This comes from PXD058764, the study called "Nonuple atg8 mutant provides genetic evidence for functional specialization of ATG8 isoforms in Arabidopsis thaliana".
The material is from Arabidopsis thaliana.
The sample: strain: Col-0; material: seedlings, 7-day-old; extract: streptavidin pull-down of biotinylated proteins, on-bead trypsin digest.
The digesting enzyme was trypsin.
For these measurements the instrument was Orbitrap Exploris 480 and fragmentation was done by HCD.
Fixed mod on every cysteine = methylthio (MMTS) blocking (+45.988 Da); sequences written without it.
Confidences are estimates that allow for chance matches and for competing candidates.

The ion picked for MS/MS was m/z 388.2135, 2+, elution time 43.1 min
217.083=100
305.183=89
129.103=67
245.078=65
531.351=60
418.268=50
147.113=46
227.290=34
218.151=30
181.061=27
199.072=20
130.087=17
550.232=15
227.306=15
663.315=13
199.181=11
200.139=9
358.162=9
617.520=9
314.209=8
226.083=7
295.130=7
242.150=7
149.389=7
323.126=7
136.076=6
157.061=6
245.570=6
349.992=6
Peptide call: DELLSAK - fair / DELISAK - speculative
Identified fragments (top candidate): {"y1": 147.113, "y2": 218.151, "y3": 305.183, "y4": 418.268, "y5": 531.351, "b2": 245.078, "b3": 358.162, "y1-H2O": 129.103, "y1-NH3": 130.087, "y2-H2O": 200.139, "a2": 217.083, "LLS internal": 314.209}